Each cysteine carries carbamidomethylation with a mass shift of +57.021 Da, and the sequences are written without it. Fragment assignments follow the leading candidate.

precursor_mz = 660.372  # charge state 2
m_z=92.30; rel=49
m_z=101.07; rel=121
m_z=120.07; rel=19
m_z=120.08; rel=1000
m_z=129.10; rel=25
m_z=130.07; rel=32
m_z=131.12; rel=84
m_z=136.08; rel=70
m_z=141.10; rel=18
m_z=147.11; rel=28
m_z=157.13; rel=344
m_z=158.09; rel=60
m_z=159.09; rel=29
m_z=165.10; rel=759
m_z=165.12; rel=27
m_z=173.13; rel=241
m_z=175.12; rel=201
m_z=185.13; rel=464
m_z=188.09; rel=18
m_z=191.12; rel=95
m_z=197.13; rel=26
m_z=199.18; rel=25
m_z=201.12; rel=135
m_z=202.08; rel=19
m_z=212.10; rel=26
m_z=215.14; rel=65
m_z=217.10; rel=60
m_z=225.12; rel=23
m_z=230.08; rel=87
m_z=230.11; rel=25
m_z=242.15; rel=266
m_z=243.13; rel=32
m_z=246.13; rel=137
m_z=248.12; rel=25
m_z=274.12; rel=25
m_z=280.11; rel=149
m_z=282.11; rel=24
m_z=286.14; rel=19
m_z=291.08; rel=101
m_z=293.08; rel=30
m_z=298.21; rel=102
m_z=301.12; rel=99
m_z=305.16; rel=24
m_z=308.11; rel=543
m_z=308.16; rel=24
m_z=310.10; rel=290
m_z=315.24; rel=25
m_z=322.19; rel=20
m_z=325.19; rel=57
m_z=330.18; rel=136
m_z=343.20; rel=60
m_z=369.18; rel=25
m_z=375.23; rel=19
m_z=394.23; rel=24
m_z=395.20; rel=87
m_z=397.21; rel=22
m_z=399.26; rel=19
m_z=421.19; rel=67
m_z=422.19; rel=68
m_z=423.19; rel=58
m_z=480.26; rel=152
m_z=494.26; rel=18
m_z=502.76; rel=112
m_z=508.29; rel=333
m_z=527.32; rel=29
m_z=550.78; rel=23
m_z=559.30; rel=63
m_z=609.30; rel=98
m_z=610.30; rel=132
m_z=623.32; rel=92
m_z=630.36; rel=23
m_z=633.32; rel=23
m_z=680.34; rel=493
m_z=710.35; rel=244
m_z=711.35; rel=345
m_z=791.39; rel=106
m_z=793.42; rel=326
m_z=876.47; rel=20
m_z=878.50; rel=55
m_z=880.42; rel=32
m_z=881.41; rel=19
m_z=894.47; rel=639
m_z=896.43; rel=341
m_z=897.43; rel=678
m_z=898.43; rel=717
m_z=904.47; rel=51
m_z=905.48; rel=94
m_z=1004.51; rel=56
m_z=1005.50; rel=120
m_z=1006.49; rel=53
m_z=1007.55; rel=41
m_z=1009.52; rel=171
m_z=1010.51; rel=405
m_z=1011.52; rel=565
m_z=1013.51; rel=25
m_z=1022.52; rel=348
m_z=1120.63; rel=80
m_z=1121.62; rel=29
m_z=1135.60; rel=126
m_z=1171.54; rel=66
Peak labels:
- y_8, 894.47
- y_6, 680.34
- b_2, 185.13
- y_9, 1022.52
- a_2, 157.13
- y_4, 508.29
- y_7, 793.42
- y_1, 175.12
- y_10, 1135.60
- immonium Q, 101.07
- y_9-17, 1005.50
- y_9-18^2+, 502.76
- b_3, 298.21
- y_5, 623.32
- y_3, 395.20
- immonium Y, 136.08
- y_10-18^2+, 559.30
- internal-LQT, 343.20
- y_1-17, 158.09
- internal-LQT-18, 325.19
- y_9-18, 1004.51
- b_5, 527.32
- y_7^2+, 397.21
ID: ALLQTLGDLGYR (confidence 0.99)
PTMs: none
Molecular formula: C59H98N16O18
Monoisotopic mass: 1318.7245 Da
Share of listed intensity explained: 31%
Bonds covered: 9 of 11
From protein: Gag-Pol polyprotein (Q1KYL9)
Organism: Mus musculus
Another precursor seems to contribute: FCIWTESAFR/2 at m/z 658.81, with b_2 308.11, y_2 322.19, b_3 421.19, y_4 480.26, y_5 609.30, y_6 710.35, y_7 896.43, y_8 1009.52

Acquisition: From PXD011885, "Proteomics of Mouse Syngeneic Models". The sample was taken from Mus musculus. Conditions of this sample: strain: MC38; tumor type: colorectal cancer; extract: membrane-enriched fraction. The proteins underwent trypsin digestion. The instrument was Q Exactive, and the fragmentation method was HCD.